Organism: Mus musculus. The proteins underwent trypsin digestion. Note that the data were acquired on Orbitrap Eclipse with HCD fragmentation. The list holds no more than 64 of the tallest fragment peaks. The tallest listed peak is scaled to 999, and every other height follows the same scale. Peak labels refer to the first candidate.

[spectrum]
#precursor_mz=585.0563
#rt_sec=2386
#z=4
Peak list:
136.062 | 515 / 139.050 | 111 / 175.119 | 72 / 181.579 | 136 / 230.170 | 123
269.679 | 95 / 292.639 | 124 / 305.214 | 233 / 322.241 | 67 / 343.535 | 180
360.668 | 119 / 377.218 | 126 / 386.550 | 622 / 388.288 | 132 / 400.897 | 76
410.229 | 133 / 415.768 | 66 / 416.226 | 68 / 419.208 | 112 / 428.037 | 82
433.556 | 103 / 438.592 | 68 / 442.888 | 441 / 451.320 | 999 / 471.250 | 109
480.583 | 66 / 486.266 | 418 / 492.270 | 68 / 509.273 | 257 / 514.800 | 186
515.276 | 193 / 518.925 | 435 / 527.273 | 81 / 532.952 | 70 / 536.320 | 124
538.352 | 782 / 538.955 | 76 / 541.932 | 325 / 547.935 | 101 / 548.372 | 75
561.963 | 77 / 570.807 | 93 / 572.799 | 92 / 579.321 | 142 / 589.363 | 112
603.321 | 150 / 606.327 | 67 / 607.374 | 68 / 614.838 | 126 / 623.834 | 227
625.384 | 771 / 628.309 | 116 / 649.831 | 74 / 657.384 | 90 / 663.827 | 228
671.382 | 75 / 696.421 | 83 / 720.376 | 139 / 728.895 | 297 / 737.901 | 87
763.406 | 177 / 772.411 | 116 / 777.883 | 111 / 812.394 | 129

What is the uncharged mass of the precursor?
Subtract 1.00728 from the m/z and multiply the result by 4: 2336.196 Da.

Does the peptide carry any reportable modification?
Yes, it has a TMTpro tag on the N-terminus, phosphorylation on S6 and a TMTpro tag on K15.

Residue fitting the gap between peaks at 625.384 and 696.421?
Gap 71.037: alanine (A), residue mass 71.037.

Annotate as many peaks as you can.
- 451.320: y1
- 538.352: y2
- 625.384: y3
- 442.888: b8³⁺
- 518.925: b10³⁺
- 728.895: b10-H3PO4²⁺
- 305.214: cleaved tag
- 663.827: b8²⁺
- 514.800: b6-H3PO4²⁺
- 579.321: b7-H3PO4²⁺
- 720.376: b9²⁺
- 812.394: b11-H2O²⁺
- 614.838: b8-H3PO4²⁺
- 772.411: b11-H3PO4²⁺
- 628.309: b7²⁺
- 419.208: b7³⁺
- 777.883: b10²⁺
- 547.935: b11³⁺
- 269.679: y2²⁺
- 696.421: y4
- 671.382: b9-H3PO4²⁺
- 607.374: y3-H2O
- 606.327: y9²⁺
- 480.583: b9³⁺
- 415.768: b4²⁺

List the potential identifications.
  (tmtpro)-NVRRES(ph)EALDSASSK(tmtpro) - 99%

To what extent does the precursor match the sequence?
Theory gives m/z 585.0568; the error is then -0.9 ppm.

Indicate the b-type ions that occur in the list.
b4, b7, b8, b9, b10 and b11.